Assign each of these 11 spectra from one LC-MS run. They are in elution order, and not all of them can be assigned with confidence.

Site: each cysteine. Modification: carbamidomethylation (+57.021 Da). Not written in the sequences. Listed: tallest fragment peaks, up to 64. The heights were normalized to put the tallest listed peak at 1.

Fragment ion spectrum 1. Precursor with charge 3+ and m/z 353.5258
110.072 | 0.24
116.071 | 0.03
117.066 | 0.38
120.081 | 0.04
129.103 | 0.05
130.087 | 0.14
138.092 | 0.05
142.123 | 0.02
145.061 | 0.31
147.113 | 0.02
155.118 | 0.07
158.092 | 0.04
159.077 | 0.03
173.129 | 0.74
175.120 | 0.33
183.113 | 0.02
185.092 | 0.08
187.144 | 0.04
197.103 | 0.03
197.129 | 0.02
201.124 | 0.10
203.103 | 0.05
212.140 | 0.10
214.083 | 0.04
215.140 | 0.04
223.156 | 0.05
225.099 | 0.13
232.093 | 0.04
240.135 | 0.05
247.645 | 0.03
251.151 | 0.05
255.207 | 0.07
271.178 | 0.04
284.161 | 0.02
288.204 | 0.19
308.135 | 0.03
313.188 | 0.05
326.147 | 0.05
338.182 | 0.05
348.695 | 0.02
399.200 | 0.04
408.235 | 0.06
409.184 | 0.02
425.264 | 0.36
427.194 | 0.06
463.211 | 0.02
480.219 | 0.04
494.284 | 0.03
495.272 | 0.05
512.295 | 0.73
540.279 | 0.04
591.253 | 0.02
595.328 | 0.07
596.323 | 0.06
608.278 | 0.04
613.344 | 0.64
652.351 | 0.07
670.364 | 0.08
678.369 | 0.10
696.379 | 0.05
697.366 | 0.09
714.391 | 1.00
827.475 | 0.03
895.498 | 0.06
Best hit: SGSITTSHLR (confident)
Intensity explained: 83% | Source protein: Pyruvate:ferredoxin (Flavodoxin) oxidoreductase (HMPREF9195_00206, A0AA87NRN2) | Measured neutral mass: 1057.556 Da
Ions assigned: 110.072: imm. H | 117.066: a2 | 145.061: b2 | 158.092: y1-NH3 | 173.129: int(SI-CO) | 175.120: y1 | 183.113: int(SI-H2O) | 185.092: int(TT-H2O) | 187.144: int(IT-CO) | 197.103: int(SH-CO) | 197.129: int(IT-H2O) | 201.124: int(SI) | 203.103: int(TT) | 214.083: b3-H2O | 215.140: int(IT) | 223.156: int(HL-CO) | 225.099: int(SH) | 232.093: b3 | 247.645: y4-H2O++ | 251.151: int(HL) | 271.178: y2-NH3 | 288.204: y2 | 308.135: int(TSH-H2O) | 326.147: int(TSH) | 338.182: int(SHL) | 348.695: y6-H2O++ | 408.235: y3-NH3 | 425.264: y3 | 427.194: int(TTSH) | 494.284: y4-H2O | 495.272: y4-NH3 | 512.295: y4 | 595.328: y5-H2O | 596.323: y5-NH3 | 613.344: y5 | 696.379: y6-H2O | 697.366: y6-NH3 | 714.391: y6 | 827.475: y7

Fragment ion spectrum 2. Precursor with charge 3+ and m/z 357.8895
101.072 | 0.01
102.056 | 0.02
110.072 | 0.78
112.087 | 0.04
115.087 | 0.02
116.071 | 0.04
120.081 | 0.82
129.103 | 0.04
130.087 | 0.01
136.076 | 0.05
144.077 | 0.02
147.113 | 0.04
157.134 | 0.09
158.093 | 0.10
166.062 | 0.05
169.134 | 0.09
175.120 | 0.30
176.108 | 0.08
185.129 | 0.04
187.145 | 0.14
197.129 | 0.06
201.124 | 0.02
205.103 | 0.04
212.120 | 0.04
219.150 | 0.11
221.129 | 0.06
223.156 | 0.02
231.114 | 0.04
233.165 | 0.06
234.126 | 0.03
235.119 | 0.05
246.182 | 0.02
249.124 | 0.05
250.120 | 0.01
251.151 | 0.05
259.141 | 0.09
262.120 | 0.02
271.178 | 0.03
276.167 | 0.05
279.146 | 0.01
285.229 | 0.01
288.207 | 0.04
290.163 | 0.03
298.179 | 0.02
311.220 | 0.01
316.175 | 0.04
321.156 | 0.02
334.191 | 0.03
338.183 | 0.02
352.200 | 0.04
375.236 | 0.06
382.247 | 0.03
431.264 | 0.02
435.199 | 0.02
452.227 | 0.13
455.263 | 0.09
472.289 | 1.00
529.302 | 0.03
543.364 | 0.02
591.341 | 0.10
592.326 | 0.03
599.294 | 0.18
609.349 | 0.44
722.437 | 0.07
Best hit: KALSEAIALR (leaning)
Measured neutral mass: 1070.647 Da
Ions assigned: 102.056: imm. E | 112.087: imm. R-NH3 | 158.093: y1-NH3 | 175.120: y1 | 271.178: y2-NH3 | 285.229: a3 | 288.207: y2 | 382.247: b4-H2O | 472.289: y9++ | 529.302: b5 | 543.364: y5

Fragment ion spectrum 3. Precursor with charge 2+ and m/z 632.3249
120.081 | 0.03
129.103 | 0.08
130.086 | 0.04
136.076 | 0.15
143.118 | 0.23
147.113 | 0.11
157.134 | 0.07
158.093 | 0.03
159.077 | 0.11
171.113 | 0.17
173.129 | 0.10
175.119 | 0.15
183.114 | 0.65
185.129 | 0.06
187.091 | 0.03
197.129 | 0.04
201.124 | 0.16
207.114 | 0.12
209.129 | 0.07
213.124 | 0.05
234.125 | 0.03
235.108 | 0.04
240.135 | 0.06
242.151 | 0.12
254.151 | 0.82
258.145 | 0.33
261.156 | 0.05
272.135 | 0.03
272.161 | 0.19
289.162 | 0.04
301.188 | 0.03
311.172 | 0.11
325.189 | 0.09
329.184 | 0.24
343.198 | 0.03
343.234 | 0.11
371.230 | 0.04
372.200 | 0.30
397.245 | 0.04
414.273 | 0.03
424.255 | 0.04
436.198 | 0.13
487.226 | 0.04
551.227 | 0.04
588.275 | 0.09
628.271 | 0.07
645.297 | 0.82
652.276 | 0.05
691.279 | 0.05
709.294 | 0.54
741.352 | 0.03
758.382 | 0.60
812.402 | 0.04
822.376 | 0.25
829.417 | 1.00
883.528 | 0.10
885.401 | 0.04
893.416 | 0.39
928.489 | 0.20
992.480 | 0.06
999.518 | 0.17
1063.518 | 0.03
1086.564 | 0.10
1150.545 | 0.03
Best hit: ISAVALGTDM[Oxidation]NR (confident)
Intensity explained: 79% | Source protein: Ig-like domain-containing protein (HMPREF9195_01375, A0AA87TGB8) | Measured neutral mass: 1262.635 Da
Ions assigned: 158.093: y1-NH3 | 173.129: a2 | 175.119: y1 | 183.114: b2-H2O | 201.124: b2 | 240.135: int(SAV-H2O) | 242.151: int(AVA) | 254.151: b3-H2O | 258.145: int(SAV) | 272.135: y2-NH3 | 272.161: b3 | 289.162: y2 | 329.184: int(SAVA) | 343.198: int(ALGT) | 343.234: a4 | 371.230: b4 | 372.200: y3-CH4SO | 424.255: b5-H2O | 436.198: y3 | 487.226: y4-CH4SO | 551.227: y4 | 588.275: y5-CH4SO | 645.297: y6-CH4SO | 652.276: y5 | 691.279: y6-H2O | 709.294: y6 | 758.382: y7-CH4SO | 822.376: y7 | 829.417: y8-CH4SO | 893.416: y8 | 928.489: y9-CH4SO | 992.480: y9 | 999.518: y10-CH4SO | 1063.518: y10 | 1150.545: y11

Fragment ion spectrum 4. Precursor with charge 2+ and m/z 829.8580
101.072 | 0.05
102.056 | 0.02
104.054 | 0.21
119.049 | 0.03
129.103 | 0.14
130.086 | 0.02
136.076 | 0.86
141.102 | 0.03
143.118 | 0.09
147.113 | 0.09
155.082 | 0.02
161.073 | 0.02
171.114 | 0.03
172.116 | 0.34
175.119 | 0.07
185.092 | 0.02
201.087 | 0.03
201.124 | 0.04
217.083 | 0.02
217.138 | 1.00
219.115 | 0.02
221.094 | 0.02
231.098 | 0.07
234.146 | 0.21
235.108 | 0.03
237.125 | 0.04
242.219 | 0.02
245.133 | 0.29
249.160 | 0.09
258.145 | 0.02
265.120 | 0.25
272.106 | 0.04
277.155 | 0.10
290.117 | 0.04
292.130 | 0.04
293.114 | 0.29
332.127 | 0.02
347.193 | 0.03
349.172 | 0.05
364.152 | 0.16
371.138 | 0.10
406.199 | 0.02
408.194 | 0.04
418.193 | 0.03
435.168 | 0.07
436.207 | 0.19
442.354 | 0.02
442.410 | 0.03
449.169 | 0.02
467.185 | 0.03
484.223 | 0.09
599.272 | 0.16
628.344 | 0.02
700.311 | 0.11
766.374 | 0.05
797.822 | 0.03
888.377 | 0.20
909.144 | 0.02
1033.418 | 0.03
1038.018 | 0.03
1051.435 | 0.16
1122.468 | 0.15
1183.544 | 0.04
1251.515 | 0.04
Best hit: MIYEAYGMTYSDSK (confident)
Intensity explained: 77% | Source protein: TAXI family TRAP transporter solute receptor (HMPREF9195_02351, A0AA87TDX4) | Measured neutral mass: 1657.701 Da
Ions assigned: 102.056: imm. E | 104.054: imm. M | 129.103: y1-H2O | 130.086: y1-NH3 | 136.076: imm. Y | 147.113: y1 | 201.087: int(EA) | 217.138: a2 | 221.094: int(YG) | 234.146: y2 | 235.108: int(AY) | 237.125: int(TY-CO) | 245.133: b2 | 249.160: int(IY-CO) | 265.120: int(TY) | 272.106: int(GMT-H2O) | 277.155: int(IY) | 290.117: int(GMT) | 292.130: int(AYG) | 293.114: int(YE) | 349.172: y3 | 364.152: int(YEA) | 406.199: int(IYE) | 408.194: b3 | 418.193: y4-H2O | 436.207: y4 | 599.272: y5 | 700.311: y6 | 888.377: y8 | 1033.418: y9-H2O | 1051.435: y9 | 1122.468: y10 | 1251.515: y11

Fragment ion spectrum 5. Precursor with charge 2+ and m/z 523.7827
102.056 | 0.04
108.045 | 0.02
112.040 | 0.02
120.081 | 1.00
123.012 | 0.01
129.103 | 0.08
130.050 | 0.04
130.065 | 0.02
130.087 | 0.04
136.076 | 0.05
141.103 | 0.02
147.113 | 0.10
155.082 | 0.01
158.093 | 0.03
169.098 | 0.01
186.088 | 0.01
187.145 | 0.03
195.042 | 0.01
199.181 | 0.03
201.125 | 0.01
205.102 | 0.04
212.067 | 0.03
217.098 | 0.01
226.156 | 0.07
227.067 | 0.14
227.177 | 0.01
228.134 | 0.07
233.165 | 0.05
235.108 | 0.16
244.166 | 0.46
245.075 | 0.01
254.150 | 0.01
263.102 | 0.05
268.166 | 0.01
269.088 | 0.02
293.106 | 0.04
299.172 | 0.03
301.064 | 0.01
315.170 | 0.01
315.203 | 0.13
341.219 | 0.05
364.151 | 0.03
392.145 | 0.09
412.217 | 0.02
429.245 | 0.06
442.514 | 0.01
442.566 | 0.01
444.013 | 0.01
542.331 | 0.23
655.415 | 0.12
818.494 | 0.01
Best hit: [Acetyl]-SDFILNAPK (confident)
Intensity explained: 87% | Source protein: Large ribosomal subunit protein uL15 (rplO, A0AA87NP19) | Measured neutral mass: 1045.551 Da
Ions assigned: 102.056: a1 | 120.081: imm. F | 129.103: y1-H2O | 130.050: b1 | 130.087: y1-NH3 | 141.103: int(AP-CO) | 147.113: y1 | 158.093: int(NA-CO) | 169.098: int(AP) | 186.088: int(NA) | 199.181: int(IL-CO) | 226.156: y2-H2O | 227.067: b2-H2O | 227.177: int(IL) | 228.134: int(LN) | 235.108: int(DF-CO) | 244.166: y2 | 245.075: b2 | 263.102: int(DF) | 299.172: int(LNA) | 315.203: y3 | 341.219: int(ILN) | 364.151: a3 | 392.145: b3 | 412.217: y4-NH3 | 429.245: y4 | 542.331: y5 | 655.415: y6

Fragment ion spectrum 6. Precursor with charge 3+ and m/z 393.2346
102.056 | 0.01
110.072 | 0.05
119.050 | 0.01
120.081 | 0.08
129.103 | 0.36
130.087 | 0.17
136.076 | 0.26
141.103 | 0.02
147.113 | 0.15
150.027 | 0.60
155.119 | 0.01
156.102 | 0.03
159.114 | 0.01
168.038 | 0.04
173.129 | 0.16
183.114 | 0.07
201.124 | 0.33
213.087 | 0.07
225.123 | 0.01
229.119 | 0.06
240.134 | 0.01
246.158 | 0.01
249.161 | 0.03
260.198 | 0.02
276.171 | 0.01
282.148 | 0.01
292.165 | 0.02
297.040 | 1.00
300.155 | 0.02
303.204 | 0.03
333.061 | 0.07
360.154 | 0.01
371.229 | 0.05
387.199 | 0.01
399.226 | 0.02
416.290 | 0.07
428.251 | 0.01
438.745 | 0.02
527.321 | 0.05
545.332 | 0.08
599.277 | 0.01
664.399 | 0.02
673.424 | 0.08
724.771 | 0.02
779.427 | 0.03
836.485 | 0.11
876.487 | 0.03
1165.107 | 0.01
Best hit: LDIYKELGVK (confident)
Intensity explained: 43% | Source protein: D-lactate dehydrogenase (HMPREF9195_01426, A0AA87NM46) | Measured neutral mass: 1176.682 Da
Ions assigned: 102.056: imm. E | 129.103: y1-H2O | 130.087: y1-NH3 | 136.076: imm. Y | 147.113: y1 | 201.124: a2 | 229.119: b2 | 282.148: int(ELG-H2O) | 300.155: int(ELG) | 303.204: y3 | 371.229: int(KEL) | 399.226: int(ELGV) | 416.290: y4 | 428.251: int(KELG) | 527.321: y5-H2O | 545.332: y5 | 673.424: y6 | 836.485: y7

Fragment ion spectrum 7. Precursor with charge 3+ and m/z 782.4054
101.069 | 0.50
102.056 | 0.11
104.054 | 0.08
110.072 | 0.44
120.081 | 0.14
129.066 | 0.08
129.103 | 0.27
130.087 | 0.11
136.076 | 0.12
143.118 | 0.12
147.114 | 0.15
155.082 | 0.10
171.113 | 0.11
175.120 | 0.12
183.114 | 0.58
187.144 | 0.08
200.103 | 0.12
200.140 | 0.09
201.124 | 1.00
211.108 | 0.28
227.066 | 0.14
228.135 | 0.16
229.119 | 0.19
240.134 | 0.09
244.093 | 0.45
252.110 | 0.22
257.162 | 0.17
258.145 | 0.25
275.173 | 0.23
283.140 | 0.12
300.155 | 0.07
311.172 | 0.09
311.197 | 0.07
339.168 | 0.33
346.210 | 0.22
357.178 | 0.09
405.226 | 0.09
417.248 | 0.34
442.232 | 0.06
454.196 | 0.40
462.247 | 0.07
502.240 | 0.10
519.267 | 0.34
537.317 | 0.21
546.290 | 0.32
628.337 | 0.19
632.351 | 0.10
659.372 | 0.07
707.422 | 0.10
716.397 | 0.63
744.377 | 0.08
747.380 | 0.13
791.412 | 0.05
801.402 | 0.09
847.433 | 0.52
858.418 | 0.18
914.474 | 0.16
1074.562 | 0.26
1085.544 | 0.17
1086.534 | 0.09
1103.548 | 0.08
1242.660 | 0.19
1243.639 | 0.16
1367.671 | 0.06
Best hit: EVQDLGPLHNPANIMGIEAAQK (confident)
Intensity explained: 70% | Source protein: Acetate kinase (ackA, A0AA87TG05) | Measured neutral mass: 2344.194 Da
Ions assigned: 102.056: a1 | 104.054: imm. M | 110.072: imm. H | 129.103: y1-H2O | 130.087: y1-NH3 | 143.118: int(LG-CO) | 147.114: y1 | 155.082: int(GP) | 171.113: int(LG) | 200.103: int(AQ) | 200.140: int(VQ-CO) | 201.124: a2 | 211.108: b2-H2O | 228.135: int(VQ) | 229.119: b2 | 244.093: int(QD) | 252.110: int(HN) | 257.162: y2-H2O | 258.145: y2-NH3 | 275.173: y2 | 283.140: int(NPA) | 300.155: int(GIE) | 339.168: b3-H2O | 346.210: y3 | 357.178: b3 | 405.226: int(GPLH) | 417.248: y4 | 454.196: b4-H2O | 462.247: int(PLHN) | 546.290: y5 | 659.372: y6 | 716.397: y7 | 747.380: y14++ | 847.433: y8 | 1074.562: y10 | 1085.544: b10-H2O | 1086.534: b10-NH3 | 1103.548: b10 | 1242.660: y12 | 1367.671: b13-H2O

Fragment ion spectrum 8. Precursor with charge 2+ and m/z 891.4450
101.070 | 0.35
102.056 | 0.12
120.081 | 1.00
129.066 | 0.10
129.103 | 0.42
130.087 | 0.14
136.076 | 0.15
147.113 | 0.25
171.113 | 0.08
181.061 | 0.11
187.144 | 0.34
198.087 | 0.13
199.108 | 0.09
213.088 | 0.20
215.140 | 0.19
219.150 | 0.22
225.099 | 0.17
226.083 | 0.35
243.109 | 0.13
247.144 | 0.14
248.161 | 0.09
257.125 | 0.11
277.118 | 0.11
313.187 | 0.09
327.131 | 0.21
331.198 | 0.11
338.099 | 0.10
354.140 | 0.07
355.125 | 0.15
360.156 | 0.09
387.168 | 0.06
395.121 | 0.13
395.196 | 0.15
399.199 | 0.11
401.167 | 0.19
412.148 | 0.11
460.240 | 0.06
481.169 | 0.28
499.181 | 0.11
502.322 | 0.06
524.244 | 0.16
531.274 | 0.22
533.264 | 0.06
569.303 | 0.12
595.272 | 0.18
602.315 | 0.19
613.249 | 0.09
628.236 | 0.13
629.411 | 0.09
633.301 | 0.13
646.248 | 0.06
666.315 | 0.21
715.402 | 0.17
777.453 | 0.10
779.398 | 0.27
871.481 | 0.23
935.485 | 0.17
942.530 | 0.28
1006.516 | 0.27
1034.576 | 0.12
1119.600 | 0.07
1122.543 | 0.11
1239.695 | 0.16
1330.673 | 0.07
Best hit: QNEGSFLAGVLAAEM[Oxidation]TK (confident)
Intensity explained: 57% | Source protein: ABC transporter substrate-binding protein PnrA-like domain-containing protein (HMPREF9195_01189, A0AA87NRV4) | Measured neutral mass: 1780.875 Da
Ions assigned: 101.070: a1 | 102.056: imm. E | 120.081: imm. F | 129.066: int(AG) | 129.103: y1-H2O | 130.087: y1-NH3 | 147.113: y1 | 225.099: b2-H2O | 226.083: b2-NH3 | 243.109: b2 | 248.161: y2 | 331.198: y3-CH4SO | 354.140: b3-H2O | 355.125: b3-NH3 | 395.196: y3 | 412.148: b4-NH3 | 460.240: y4-CH4SO | 499.181: b5-NH3 | 524.244: y4 | 531.274: y5-CH4SO | 595.272: y5 | 602.315: y6-CH4SO | 646.248: b6-NH3 | 666.315: y6 | 715.402: y7-CH4SO | 779.398: y7 | 935.485: y9 | 942.530: y10-CH4SO | 1006.516: y10 | 1119.600: y11

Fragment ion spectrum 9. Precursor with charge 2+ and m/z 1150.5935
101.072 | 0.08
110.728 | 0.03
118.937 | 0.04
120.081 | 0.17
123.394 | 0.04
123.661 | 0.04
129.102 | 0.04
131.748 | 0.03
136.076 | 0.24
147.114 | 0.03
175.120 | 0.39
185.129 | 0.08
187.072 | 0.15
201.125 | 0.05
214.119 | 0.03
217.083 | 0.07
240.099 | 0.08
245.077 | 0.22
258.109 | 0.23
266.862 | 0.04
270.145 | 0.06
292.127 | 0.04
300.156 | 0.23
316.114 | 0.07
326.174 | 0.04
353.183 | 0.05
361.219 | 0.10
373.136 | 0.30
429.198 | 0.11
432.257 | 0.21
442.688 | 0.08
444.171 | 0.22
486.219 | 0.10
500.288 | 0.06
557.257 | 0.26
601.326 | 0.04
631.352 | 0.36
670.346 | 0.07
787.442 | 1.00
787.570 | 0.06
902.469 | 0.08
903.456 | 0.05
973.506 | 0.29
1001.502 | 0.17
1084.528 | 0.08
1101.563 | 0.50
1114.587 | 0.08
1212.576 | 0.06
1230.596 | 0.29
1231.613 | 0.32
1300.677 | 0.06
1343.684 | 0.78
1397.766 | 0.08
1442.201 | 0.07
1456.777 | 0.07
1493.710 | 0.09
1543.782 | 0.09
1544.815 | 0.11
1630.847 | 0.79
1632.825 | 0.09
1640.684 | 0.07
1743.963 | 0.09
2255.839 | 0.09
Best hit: IADEQISSLLEQADGVAQASVR (confident)
Intensity explained: 69% | Source protein: Hydrophobe/amphiphile efflux-1 (HAE1) family RND transporter (HMPREF9195_01095, A0AA87TGQ8) | Measured neutral mass: 2299.172 Da
Ions assigned: 101.072: imm. Q | 175.120: y1 | 185.129: b2 | 187.072: int(AD) | 201.125: int(IS) | 217.083: int(DE-CO) | 240.099: int(EQ-H2O) | 245.077: int(DE) | 258.109: int(EQ) | 300.156: b3 | 316.114: int(ADE) | 361.219: y3 | 373.136: int(DEQ) | 429.198: b4 | 432.257: y4 | 444.171: int(ADEQ) | 486.219: int(DEQI) | 557.257: b5 | 631.352: y6 | 670.346: b6 | 787.442: y8 | 902.469: y9 | 973.506: y10 | 1101.563: y11 | 1343.684: y13 | 1456.777: y14 | 1630.847: y16

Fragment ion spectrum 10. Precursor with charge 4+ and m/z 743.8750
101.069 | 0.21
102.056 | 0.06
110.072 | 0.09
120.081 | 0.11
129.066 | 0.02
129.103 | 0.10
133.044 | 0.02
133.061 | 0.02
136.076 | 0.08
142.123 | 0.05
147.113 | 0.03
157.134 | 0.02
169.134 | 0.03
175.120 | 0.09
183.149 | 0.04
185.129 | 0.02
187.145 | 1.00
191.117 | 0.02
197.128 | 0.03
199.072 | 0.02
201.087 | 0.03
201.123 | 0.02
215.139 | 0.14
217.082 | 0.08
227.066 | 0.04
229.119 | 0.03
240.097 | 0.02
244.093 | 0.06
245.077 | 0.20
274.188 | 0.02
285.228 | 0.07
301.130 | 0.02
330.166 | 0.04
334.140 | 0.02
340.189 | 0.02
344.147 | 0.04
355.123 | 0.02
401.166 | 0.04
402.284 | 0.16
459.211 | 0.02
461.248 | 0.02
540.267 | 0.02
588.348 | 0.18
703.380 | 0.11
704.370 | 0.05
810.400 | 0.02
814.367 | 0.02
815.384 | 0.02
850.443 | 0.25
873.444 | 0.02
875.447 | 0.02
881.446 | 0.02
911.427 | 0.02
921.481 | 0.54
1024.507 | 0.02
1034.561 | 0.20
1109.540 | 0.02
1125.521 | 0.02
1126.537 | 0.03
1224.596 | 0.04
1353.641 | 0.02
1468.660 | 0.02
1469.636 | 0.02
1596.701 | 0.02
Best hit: TIDEVGIYHPIEAEDQQIAFDADKVR (fairly confident)
Intensity explained: 79% | Source protein: Small ribosomal subunit protein bS16 (rpsP, A0AA87NPN6) | Measured neutral mass: 2971.471 Da
Ions assigned: 102.056: imm. E | 110.072: imm. H | 120.081: imm. F | 136.076: imm. Y | 157.134: int(IA-CO) | 175.120: y1 | 185.129: int(IA) | 187.145: a2 | 197.128: b2-H2O | 201.087: int(EA) | 201.123: int(ID-CO) | 215.139: b2 | 217.082: int(DE-CO) | 227.066: int(DE-H2O) | 229.119: int(ID) | 244.093: int(DQ) | 245.077: int(DE) | 274.188: y2 | 301.130: int(YH) | 330.166: b3 | 334.140: int(AFD) | 340.189: int(PIE) | 344.147: int(DEV) | 401.166: int(DEVG) | 402.284: y3 | 459.211: b4 | 461.248: y8++ | 540.267: b5-H2O | 588.348: y5 | 703.380: y6 | 850.443: y7 | 873.444: b8-H2O | 921.481: y8 | 1034.561: y9

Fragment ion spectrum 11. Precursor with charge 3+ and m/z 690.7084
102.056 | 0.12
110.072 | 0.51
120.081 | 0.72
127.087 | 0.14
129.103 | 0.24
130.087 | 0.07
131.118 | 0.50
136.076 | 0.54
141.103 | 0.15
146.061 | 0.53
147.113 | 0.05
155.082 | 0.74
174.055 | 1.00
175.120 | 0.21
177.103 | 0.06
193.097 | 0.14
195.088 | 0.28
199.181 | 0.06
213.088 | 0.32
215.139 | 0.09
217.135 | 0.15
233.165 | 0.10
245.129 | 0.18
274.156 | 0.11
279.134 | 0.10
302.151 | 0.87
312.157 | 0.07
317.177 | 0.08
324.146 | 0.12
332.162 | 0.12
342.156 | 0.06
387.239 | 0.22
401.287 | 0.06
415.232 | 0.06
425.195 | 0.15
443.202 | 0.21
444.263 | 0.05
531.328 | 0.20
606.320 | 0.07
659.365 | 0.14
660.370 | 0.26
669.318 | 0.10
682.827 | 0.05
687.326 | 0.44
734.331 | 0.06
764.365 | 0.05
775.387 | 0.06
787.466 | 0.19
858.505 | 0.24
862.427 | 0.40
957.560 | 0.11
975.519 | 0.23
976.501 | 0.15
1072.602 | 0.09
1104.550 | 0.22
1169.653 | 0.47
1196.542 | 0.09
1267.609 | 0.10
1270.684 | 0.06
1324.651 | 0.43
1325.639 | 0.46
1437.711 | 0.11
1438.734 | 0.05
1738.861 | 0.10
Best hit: HGFTPFITPDVAKEEILR (confident)
Intensity explained: 31% | Source protein: Serine--tRNA ligase (serS, A0AA87TG11) | Measured neutral mass: 2069.103 Da
Ions assigned: 102.056: imm. E | 110.072: imm. H | 120.081: imm. F | 175.120: y1 | 195.088: b2 | 312.157: int(PDV) | 324.146: b3-H2O | 342.156: b3 | 401.287: y3 | 425.195: b4-H2O | 443.202: b4 | 659.365: y5 | 669.318: b6-H2O | 687.326: b6 | 787.466: y6 | 858.505: y7 | 957.560: y8 | 1072.602: y9 | 1169.653: y10 | 1270.684: y11

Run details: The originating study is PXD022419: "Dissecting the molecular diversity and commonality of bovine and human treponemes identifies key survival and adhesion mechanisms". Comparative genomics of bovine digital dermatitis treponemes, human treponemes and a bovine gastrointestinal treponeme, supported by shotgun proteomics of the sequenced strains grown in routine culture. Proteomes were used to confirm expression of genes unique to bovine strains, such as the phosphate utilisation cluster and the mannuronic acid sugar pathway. Peptides were generated by digestion with trypsin. The spectra were recorded on Q Exactive.